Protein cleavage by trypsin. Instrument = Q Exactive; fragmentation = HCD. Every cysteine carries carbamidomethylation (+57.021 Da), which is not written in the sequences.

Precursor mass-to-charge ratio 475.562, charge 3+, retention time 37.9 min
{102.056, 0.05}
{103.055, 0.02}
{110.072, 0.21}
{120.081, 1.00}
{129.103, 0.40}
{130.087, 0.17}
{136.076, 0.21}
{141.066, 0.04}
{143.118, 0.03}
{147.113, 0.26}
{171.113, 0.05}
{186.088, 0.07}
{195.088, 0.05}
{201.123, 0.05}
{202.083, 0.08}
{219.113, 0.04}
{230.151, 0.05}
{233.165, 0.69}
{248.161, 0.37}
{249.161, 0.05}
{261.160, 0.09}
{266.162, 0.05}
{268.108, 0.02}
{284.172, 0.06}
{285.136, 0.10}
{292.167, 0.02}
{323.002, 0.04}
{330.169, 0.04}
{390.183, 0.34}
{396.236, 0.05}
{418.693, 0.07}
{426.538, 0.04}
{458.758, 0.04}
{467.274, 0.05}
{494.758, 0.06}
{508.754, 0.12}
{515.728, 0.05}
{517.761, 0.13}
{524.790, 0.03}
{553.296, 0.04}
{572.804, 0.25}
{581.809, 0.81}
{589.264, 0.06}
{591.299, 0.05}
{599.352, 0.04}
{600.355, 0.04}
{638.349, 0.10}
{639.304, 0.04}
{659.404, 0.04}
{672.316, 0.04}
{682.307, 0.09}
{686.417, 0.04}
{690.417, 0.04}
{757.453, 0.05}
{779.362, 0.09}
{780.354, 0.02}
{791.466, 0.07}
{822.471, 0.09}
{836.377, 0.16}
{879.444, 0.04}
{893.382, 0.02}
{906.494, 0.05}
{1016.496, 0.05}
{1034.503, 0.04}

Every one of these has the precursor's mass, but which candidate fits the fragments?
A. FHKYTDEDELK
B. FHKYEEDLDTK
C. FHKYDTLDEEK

Pick B, FHKYEEDLDTK. Matching the b and y ions to the spectrum gives 3 for A, 6 for B and 3 for C.

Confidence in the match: near certain
Ions assigned: 120.081 is immonium F; 129.103 is y1-H2O; 248.161 is y2; 147.113 is y1; 136.076 is immonium Y; 110.072 is immonium H; 130.087 is y1-NH3; 285.136 is b2; 589.264 is b9²⁺; 230.151 is y2-H2O; 591.299 is y5; 102.056 is immonium E; 330.169 is internal-LDT; 639.304 is y10²⁺; 426.538 is y10³⁺